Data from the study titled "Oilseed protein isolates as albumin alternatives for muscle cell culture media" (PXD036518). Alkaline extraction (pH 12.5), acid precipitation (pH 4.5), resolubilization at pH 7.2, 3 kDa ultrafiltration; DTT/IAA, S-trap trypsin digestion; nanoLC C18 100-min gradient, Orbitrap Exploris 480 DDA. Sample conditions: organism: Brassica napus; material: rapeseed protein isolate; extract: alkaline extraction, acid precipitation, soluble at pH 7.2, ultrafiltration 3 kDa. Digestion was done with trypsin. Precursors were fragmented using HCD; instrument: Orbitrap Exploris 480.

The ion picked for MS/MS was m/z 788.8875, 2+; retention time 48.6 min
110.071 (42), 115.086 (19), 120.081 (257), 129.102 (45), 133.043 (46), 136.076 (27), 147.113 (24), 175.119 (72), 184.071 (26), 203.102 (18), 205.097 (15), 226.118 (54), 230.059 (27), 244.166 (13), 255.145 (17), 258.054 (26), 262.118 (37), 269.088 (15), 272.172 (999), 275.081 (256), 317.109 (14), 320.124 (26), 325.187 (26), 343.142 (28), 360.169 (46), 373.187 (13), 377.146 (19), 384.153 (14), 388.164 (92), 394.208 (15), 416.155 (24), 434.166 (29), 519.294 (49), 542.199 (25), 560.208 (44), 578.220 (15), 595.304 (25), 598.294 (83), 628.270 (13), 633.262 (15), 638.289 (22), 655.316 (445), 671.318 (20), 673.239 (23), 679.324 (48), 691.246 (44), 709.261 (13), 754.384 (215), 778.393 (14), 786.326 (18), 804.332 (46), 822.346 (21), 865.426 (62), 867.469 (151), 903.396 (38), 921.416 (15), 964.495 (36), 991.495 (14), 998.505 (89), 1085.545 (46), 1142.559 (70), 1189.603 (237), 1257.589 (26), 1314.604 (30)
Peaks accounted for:
120.081,imm. F
129.102,y1-H2O
133.043,a1
147.113,y1
258.054,b2-NH3
275.081,b2
325.187,int(NIP)
360.169,a3
373.187,int(PFQ)
388.164,b3
519.294,y4
595.304,y10++
671.318,int(PQVSVC(+57.02))
679.324,y5
778.393,y6
865.426,y7
964.495,y8
1189.603,y10
First choice: C(+57.02)NIPQVSVC(+57.02)PFQK
Reliability: near certain, 99%
Modifications: carbamidomethylation on C1 and carbamidomethylation on C9; Formula: C68H109N19O20S2; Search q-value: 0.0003; Order not shown by the fragments: C1-N2, P4-Q5, P10-Q12